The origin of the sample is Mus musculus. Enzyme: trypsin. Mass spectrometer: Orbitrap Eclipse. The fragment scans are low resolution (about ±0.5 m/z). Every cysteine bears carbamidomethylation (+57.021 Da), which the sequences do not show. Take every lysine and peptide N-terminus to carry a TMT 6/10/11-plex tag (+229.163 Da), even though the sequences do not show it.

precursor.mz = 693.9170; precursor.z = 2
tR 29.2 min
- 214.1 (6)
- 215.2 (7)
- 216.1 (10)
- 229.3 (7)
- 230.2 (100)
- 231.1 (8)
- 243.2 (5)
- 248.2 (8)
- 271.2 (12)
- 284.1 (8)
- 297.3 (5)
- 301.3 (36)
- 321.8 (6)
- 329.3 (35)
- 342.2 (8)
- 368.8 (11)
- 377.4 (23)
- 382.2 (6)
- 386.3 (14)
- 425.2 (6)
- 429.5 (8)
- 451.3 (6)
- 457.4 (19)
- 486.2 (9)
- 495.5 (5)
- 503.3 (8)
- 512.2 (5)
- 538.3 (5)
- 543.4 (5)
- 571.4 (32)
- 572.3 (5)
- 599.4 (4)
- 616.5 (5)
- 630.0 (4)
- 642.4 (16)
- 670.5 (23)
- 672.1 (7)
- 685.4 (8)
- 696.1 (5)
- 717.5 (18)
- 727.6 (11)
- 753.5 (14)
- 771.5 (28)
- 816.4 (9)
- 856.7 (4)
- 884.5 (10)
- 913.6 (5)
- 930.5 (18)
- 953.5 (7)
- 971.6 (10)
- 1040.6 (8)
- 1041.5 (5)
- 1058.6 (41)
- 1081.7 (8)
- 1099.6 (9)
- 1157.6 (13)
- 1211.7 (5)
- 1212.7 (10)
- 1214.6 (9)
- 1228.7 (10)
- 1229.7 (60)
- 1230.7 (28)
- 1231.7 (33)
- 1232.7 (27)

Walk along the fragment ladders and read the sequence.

Charge 2+ and m/z 693.9170 put the neutral mass of the precursor at 1385.819 Da.

y series, C-terminal residue first, counted from water plus a proton (19.018):
y 503.3: +484.3 = residues not identified by this step
y 616.5: +113.2 = L/I
y 717.5: +101.0 = T
y 816.4: +98.9 = V
y 930.5: +114.1 = N
y 1058.6: +128.1 = Q
Going from the last y ion to the whole peptide (MH+): 328.2 = V with the terminal +229.16

b ladder, starting at 1.007 for a proton, read from the N-terminus:
b1 329.3: +328.3 = V with the terminal +229.16
b2 457.4: +128.1 = Q
b3 571.4: +114.0 = N
b4 670.5: +99.1 = V
b5 771.5: +101.0 = T
b6 884.5: +113.0 = L/I
b7 971.6: +87.1 = S
b8 1099.6: +128.0 = Q
b9 1212.7: +113.1 = L/I
What remains between the final b ion and the whole peptide (MH+, less water)? 156.1 = R

Answer: the peptide is VQNVTISQIR, with calculated mass 1385.819 Da. The masses do not tell L from I, so that choice is not read from the ladders.

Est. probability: 0.99
Assigned peaks: [(1058.6, "y9"), (301.3, "a1"), (329.3, "b1"), (571.4, "b3"), (771.5, "b5"), (670.5, "b4"), (457.4, "b2"), (930.5, "y8"), (717.5, "y6"), (642.4, "a4"), (753.5, "b5-H2O"), (271.2, "y2-NH3"), (971.6, "b7"), (1212.7, "b9"), (884.5, "b6"), (816.4, "y7"), (1099.6, "b8"), (503.3, "y4"), (1040.6, "y9-H2O"), (1081.7, "b8-H2O"), (953.5, "b7-H2O"), (913.6, "y8-NH3"), (616.5, "y5"), (572.3, "b3 13C"), (543.4, "a3"), (599.4, "y5-NH3")]